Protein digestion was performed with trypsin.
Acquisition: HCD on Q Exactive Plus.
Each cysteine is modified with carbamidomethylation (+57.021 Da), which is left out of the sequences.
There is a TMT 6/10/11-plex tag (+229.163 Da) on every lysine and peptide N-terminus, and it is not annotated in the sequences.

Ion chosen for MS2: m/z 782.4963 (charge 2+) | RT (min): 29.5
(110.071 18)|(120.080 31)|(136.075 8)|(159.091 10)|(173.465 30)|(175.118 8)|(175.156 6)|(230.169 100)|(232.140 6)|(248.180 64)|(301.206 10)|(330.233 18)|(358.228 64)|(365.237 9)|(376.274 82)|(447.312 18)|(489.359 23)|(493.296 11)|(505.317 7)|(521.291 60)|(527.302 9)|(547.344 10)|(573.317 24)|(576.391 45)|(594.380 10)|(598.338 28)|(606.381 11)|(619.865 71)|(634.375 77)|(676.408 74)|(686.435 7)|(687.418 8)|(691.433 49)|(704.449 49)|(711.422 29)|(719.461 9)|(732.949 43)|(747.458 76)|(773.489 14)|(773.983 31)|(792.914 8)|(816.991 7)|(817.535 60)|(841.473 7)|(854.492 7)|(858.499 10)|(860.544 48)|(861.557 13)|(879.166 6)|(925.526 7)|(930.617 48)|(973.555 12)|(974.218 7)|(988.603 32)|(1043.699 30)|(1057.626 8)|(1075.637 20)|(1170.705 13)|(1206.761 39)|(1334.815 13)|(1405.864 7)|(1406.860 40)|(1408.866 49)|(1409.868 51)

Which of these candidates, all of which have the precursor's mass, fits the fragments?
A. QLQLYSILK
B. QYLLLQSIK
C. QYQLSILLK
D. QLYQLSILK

Candidate B.

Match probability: 0.99
Peak assignments:
376.274,y1
489.359,y2
576.391,y3
704.449,y4
817.535,y5
930.617,y6
1043.699,y7
1206.761,y8
358.228,b1
521.291,b2
634.375,b3
747.458,b4
860.544,b5
988.603,b6
1075.637,b7
686.435,y4-H2O
687.418,y4-NH3
1057.626,b7-H2O
1170.705,b8-H2O
330.233,a1
493.296,a2
606.381,a3
719.461,a4
773.489,precursor-H2O 2+
773.983,precursor-NH3 2+
136.075,imm. Y
230.169,whole tag